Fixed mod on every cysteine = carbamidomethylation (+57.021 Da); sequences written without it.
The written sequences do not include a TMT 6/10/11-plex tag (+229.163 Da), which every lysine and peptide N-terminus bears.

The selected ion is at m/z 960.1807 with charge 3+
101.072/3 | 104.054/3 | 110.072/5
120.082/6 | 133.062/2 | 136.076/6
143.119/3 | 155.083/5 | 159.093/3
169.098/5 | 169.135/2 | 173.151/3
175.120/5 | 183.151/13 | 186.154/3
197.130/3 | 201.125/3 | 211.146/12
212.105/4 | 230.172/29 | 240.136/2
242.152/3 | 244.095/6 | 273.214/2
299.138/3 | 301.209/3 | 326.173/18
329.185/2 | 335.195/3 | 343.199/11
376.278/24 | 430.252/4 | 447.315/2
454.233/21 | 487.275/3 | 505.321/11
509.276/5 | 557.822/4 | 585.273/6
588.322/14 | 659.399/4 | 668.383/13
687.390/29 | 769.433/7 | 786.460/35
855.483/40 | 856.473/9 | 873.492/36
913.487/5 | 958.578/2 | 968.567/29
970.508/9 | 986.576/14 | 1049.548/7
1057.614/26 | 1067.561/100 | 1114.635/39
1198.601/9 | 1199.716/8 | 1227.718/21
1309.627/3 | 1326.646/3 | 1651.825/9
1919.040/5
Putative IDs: {"AEGTVVSLAGLPLDQMPGGSTYEK": "99%"}
Chemical formula: C121[13C]8H210N28[15N]2O41S
Theoretical neutral mass: 2877.5200 Da
Matched intensity: 88%
Bond coverage: 20 of 23
Source protein: ABC-type transporter, periplasmic component: HAAT family (H16_A3630, Q0K5N4)
Neutral mass: 2877.520 Da
Cleavage: one end was not made by the enzyme
Order not shown by the fragments: P12-Q15
Marked peaks:
101.072 → immonium Q
104.054 → immonium M
136.076 → immonium Y
155.083 → internal PG
183.151 → internal LP-CO
201.125 → internal TV
211.146 → internal LP
212.105 → internal PGG
230.172 → cleaved tag
242.152 → internal LAG
244.095 → internal DQ
273.214 → a1
299.138 → internal PGGS
301.209 → b1
326.173 → internal PLD
329.185 → internal SLAG
376.278 → y1
430.252 → b2
454.233 → internal PLDQ
487.275 → b3
505.321 → y2
585.273 → internal PLDQM
588.322 → b4
659.399 → a5
668.383 → y3
687.390 → b5
769.433 → y4
786.460 → b6
855.483 → b7-H2O
856.473 → y5
873.492 → b7
913.487 → y6
958.578 → a8
968.567 → b8-H2O
970.508 → y7
986.576 → b8
1049.548 → y8-H2O
1057.614 → b9
1067.561 → y8
1114.635 → b10
1198.601 → y9
1227.718 → b11
1309.627 → y10-NH3
1651.825 → y13

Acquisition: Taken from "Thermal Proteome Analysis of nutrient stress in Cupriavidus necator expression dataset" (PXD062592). Species sampled: Cupriavidus necator H16. Conditions of this sample: strain: H16; material: cells. Digest: trypsin. Acquisition was done on Q Exactive. The peak lists were processed by MaxQuant, which moves fragments of known charge to their 1+ m/z.